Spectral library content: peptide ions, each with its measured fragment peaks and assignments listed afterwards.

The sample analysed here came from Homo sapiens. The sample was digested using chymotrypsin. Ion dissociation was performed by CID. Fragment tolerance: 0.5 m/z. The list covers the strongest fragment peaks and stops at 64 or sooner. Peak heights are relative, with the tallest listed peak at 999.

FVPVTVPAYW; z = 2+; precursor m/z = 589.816
188.12; 22 / 205.16; 42 = y1+ / 350.12; 14 / 368.10; 13 / 381.19; 28 / 397.25; 13 /
414.25; 13 / 443.29; 26 = b4+ / 444.33; 13 / 445.57; 16 / 466.65; 19 / 479.04; 13 /
487.99; 61 / 488.66; 17 / 507.50; 12 / 508.28; 13 / 524.07; 14 / 525.03; 24 /
526.27; 13 / 528.22; 13 / 531.39; 18 / 536.24; 999 = y4+ / 537.22; 544 / 538.15; 86 /
544.32; 42 = b5+ / 545.36; 28 / 546.37; 16 / 553.93; 29 / 555.24; 23 / 559.52; 38 /
566.11; 16 / 567.50; 19 / 568.45; 51 / 569.19; 19 / 572.34; 83 / 573.33; 38 /
578.05; 19 / 578.79; 16 / 581.23; 112 / 581.97; 50 / 625.32; 250 = b6-H2O+ / 626.34; 150 /
627.37; 26 / 635.28; 43 = y5+ / 636.29; 19 = y5+ isotope / 643.41; 781 = b6+ / 644.39; 440 / 645.36; 79 /
687.37; 36 / 699.33; 16 / 728.34; 14 / 736.30; 29 = y6+ / 737.40; 24 / 777.51; 19 /
785.13; 13 / 789.34; 20 / 801.73; 14 / 831.34; 13 / 845.32; 13 / 846.25; 17 /
918.47; 20 / 974.49; 57 = b9+ / 975.50; 71 / 976.44; 17
Match probability: 0.99

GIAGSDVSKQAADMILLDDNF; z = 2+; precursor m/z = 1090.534
399.28; 34 / 623.25; 30 = y5+ / 729.41; 125 / 730.43; 80 / 736.37; 66 = y6+ / 760.86; 40 /
828.80; 29 / 835.87; 41 / 843.87; 62 / 844.78; 84 / 849.47; 31 = y7+ / 863.60; 34 /
876.38; 38 / 877.20; 28 / 885.41; 93 / 886.13; 44 / 893.86; 35 / 894.66; 200 /
934.46; 31 / 942.24; 46 / 943.41; 30 / 950.27; 37 / 951.24; 161 = b19++ / 959.99; 999 /
960.60; 500 / 961.55; 60 / 966.32; 27 / 974.23; 47 / 975.20; 32 / 1002.38; 28 /
1006.86; 48 / 1014.59; 33 = b11+ / 1015.58; 75 / 1016.30; 40 / 1018.56; 26 / 1021.75; 28 /
1024.83; 135 / 1033.72; 42 / 1034.72; 27 / 1035.70; 33 / 1049.72; 32 / 1053.76; 29 /
1058.86; 35 / 1063.39; 34 / 1064.50; 26 / 1067.84; 29 / 1072.45; 74 / 1073.32; 43 /
1200.59; 35 = b13+ / 1262.71; 27 / 1318.73; 28 / 1319.77; 40 / 1320.83; 28 / 1331.61; 50 = b14+ /
1365.69; 25 = y12+ / 1444.71; 159 = b15+ / 1445.74; 50 = b15+ isotope / 1449.86; 32 / 1450.88; 76 / 1451.82; 27 /
1520.83; 46 / 1557.75; 57 = b16+ / 1670.83; 48 = b17+ / 1780.97; 34
Match probability: 0.99

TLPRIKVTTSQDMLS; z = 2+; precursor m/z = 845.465
375.25; 97 / 550.24; 51 / 581.35; 84 = b5+ / 619.45; 52 / 621.09; 58 / 629.58; 125 /
651.59; 460 / 652.49; 76 / 658.96; 999 / 663.21; 60 = y6-NH3+ / 671.10; 402 = b12++ / 672.09; 82 /
676.61; 61 / 677.44; 113 / 686.12; 491 / 687.03; 82 / 698.78; 67 / 709.50; 196 = b6+ /
710.45; 74 = b6+ isotope / 718.64; 75 / 723.40; 54 / 727.33; 74 / 728.02; 130 / 730.14; 63 /
732.47; 471 / 736.63; 193 = b13++ / 737.59; 55 / 738.70; 499 = y13++ / 749.02; 94 / 758.06; 90 /
759.46; 97 / 770.70; 56 / 771.48; 54 / 775.75; 93 / 776.90; 108 / 778.80; 82 /
779.58; 113 / 780.64; 68 / 781.45; 62 / 784.25; 234 / 785.08; 95 / 790.50; 85 = b7-H2O+ /
791.52; 54 / 793.22; 697 = b14++ / 793.95; 119 / 808.56; 213 = b7+ / 809.54; 149 / 823.64; 104 /
827.81; 140 / 828.52; 107 / 836.84; 319 = prec-H2O++ / 882.38; 52 = y8+ / 891.52; 55 = b8-H2O+ / 909.66; 74 = b8+ /
1004.45; 60 / 1010.64; 71 = b9+ / 1011.61; 74 / 1034.53; 106 / 1035.49; 55 / 1237.66; 112 /
1316.63; 420 / 1317.62; 163 / 1370.76; 92 / 1371.79; 90
Match probability: 0.99

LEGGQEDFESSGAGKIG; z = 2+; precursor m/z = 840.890
374.27; 186 = y4+ / 407.23; 299 / 408.24; 272 / 433.15; 95 / 434.13; 102 / 488.32; 112 /
502.39; 110 = y6+ / 509.23; 74 / 563.23; 160 / 564.24; 80 / 580.22; 100 / 581.24; 195 /
582.23; 94 / 589.32; 174 = y7+ / 601.28; 110 / 602.26; 136 / 614.35; 87 = b6+ / 617.21; 93 /
658.36; 82 = y8-H2O+ / 659.35; 241 = y8-NH3+ / 660.25; 121 = y8-NH3+ isotope / 676.39; 440 = y8+ / 682.43; 128 / 701.59; 126 /
710.62; 118 / 711.38; 101 / 719.81; 286 = y15++ / 720.50; 119 / 729.34; 193 = b7+ / 730.30; 79 = b7+ isotope /
737.98; 173 / 746.65; 102 / 753.99; 81 / 763.42; 182 / 764.31; 75 / 767.22; 73 /
784.43; 116 = y16++ / 785.60; 120 / 789.34; 273 / 790.01; 107 / 794.56; 324 = b16-H2O++ / 796.53; 741 /
797.57; 91 / 802.19; 97 / 803.51; 999 = b16++ / 804.51; 112 / 805.42; 304 = y9+ / 822.53; 464 /
823.40; 276 / 832.01; 274 = prec-H2O++ / 876.39; 123 = b8+ / 952.47; 276 = y10+ / 987.40; 91 = b9-H2O+ / 1005.46; 281 = b9+ /
1067.53; 319 = y11+ / 1068.52; 76 = y11+ isotope / 1092.53; 109 = b10+ / 1179.47; 102 = b11+ / 1196.56; 273 = y12+ / 1197.57; 74 = y12+ isotope /
1250.55; 80 / 1307.58; 257 = b13+ / 1364.63; 160 = b14+ / 1438.69; 267 = y15+
Match probability: 0.99

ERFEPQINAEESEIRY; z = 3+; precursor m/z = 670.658
284.18; 15 / 311.19; 19 / 312.17; 19 / 338.20; 41 = y2+ / 341.30; 17 / 342.24; 17 /
359.22; 32 / 360.24; 34 / 439.29; 203 / 440.23; 347 / 440.96; 15 / 451.14; 113 = y3+ or b7++ /
499.16; 16 / 507.84; 35 = b8++ / 510.34; 37 / 511.29; 116 / 521.20; 17 / 522.12; 22 /
534.48; 17 / 538.30; 205 / 539.25; 999 / 540.17; 38 / 543.39; 91 = b9++ / 544.29; 16 /
562.20; 27 = b4+ / 567.37; 16 / 580.26; 32 = y4+ / 581.24; 23 / 599.42; 30 / 604.51; 33 /
605.12; 21 / 607.76; 66 = b10++ / 608.39; 31 / 610.52; 194 = b15+++ / 611.35; 26 / 624.39; 34 /
635.33; 35 / 643.43; 17 / 652.39; 263 / 653.31; 42 / 659.10; 54 / 661.52; 40 /
716.02; 43 / 724.80; 17 / 771.60; 32 / 773.30; 17 / 780.60; 72 / 787.39; 35 = b6+ /
796.40; 63 = y6+ / 797.37; 15 = y6+ isotope / 827.46; 24 / 837.08; 95 = b14++ / 839.25; 19 / 854.69; 17 /
869.49; 14 / 870.80; 15 / 900.48; 25 = b7+ / 906.66; 38 / 915.16; 300 = b15++ / 916.12; 17 /
925.43; 42 = y7+ / 926.44; 15 = y7+ isotope / 996.46; 17 / 1110.47; 23 = y9+
Match probability: 0.99